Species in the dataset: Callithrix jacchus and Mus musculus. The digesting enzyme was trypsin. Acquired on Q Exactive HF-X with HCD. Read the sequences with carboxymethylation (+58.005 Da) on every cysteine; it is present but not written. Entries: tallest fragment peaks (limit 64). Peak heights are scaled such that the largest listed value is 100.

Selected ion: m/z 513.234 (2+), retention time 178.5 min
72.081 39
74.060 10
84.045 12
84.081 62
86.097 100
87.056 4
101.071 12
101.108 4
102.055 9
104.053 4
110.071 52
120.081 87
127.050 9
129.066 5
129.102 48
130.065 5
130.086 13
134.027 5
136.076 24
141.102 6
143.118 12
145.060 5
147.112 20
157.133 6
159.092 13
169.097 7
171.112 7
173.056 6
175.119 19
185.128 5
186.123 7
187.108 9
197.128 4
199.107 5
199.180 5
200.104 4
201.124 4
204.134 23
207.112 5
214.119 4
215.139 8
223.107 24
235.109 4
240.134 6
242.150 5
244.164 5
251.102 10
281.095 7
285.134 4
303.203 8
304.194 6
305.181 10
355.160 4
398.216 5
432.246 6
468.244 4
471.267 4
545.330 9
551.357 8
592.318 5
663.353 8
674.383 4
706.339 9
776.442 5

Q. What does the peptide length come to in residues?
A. 9 residues in total.

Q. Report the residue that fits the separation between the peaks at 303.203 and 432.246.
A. Delta = 129.043; match: glutamate (E) (residue mass 129.043).

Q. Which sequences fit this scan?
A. GDFCIEVGK [firm, 99%]

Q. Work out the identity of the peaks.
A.
| m/z | ion |
|---|---|
| 147.112 | y1 |
| 204.134 | y2 |
| 303.203 | y3 |
| 432.246 | y4 |
| 545.330 | y5 |
| 706.339 | y6 |
| 173.056 | b2 |
| 129.102 | y1-H2O |
| 130.086 | y1-NH3 |
| 186.123 | y2-H2O |
| 187.108 | y2-NH3 |
| 145.060 | a2 |
| 72.081 | imm. V |
| 84.045 | imm. E-H2O |
| 84.081 | imm. K-NH3 |
| 86.097 | imm. L/I |
| 101.108 | imm. K |
| 102.055 | imm. E |
| 120.081 | imm. F |

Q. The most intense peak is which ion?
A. The signal at m/z 86.097 corresponds to imm. L/I, namely the immonium ion of leucine or isoleucine.

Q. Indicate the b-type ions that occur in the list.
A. b2.